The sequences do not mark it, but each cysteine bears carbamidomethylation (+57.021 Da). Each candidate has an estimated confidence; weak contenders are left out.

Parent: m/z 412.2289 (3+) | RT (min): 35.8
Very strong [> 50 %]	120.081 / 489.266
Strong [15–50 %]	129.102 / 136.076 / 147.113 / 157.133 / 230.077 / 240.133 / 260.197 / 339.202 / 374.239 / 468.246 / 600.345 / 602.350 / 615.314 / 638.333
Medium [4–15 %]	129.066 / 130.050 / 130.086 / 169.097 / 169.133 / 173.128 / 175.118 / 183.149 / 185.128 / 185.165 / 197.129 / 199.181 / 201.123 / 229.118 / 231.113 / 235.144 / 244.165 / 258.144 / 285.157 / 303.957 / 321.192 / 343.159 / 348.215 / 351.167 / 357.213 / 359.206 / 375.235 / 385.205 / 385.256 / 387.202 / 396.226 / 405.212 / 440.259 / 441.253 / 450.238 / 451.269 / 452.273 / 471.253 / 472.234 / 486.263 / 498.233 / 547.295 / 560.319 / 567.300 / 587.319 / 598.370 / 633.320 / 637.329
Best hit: KDIEFLNDIK (98%)
Mods: none
Molecular formula: C56H91N13O18
Calculated monoisotopic mass: 1233.6605 Da
Error: +3.5 ppm
Bonds covered: 5 of 9
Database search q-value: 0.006
Protein: tRNA pseudouridine synthase Pus10 (PUS10, Q3MIT2)
Residues: 427-436
Protein's organism: Homo sapiens
Observed mass: 1233.665 Da
Stretches of unproven order: K1-I3, E4-F5, N7-D8
Fragment assignments: 147.113 (y1), 260.197 (y2), 489.266 (y4), 602.350 (y5), 357.213 (b3), 633.320 (b5), 129.102 (y1-H2O), 130.086 (y1-NH3), 471.253 (y4-H2O), 339.202 (b3-H2O), 468.246 (b4-H2O), 615.314 (b5-H2O), 343.159 (int LND), 120.081 (F immonium)

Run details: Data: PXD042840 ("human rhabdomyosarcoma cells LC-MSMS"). Sample organism: Homo sapiens. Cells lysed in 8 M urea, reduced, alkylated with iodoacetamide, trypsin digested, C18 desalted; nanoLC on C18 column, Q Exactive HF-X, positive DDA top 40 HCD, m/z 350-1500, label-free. For digestion, trypsin was used. MS2 fragmentation method: HCD.